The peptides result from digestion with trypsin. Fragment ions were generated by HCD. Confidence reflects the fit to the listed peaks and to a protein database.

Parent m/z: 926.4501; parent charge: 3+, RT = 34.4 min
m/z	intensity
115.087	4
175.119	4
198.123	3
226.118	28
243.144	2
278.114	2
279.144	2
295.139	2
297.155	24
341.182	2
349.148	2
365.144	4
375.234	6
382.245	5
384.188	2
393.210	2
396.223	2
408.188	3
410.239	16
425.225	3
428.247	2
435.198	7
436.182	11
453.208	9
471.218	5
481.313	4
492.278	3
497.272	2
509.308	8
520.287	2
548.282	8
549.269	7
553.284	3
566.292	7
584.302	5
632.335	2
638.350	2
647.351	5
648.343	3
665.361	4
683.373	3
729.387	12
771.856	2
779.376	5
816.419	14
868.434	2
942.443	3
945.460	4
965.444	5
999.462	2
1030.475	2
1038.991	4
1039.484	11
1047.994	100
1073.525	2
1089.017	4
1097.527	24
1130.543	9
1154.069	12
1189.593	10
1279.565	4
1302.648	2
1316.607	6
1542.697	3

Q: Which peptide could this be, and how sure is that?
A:
1. SSPQALVPNGRQPEGEGGAESPGAESLR (very strong, 99%)

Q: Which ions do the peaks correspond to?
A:
1047.994 y(21)(2+)
226.118 internal PQ
297.155 internal PQA
1097.527 y(22)(2+)
410.239 internal PQAL
816.419 y(8)
1154.069 y(23)(2+)
729.387 y(7)
1039.484 y(21)-17(2+)
1189.593 y(24)(2+)
1130.543 y(12)
453.208 b(5)-18
509.308 internal PQALV
566.292 b(6)-18
375.234 y(3)
1316.607 y(14)
584.302 b(6)
471.218 b(5)
1038.991 y(21)-18(2+)
945.460 y(9)
665.361 b(7)-18
175.119 y(1)
1089.017 y(22)-17(2+)
683.373 b(7)
942.443 y(19)(2+)
1542.697 y(16)
198.123 internal PQ-28
425.225 internal PNGR
553.284 internal PNGRQ
999.462 y(20)(2+)
1073.525 y(11)
632.335 y(6)
868.434 y(26)(3+)
384.188 internal SPQA
771.856 y(16)(2+)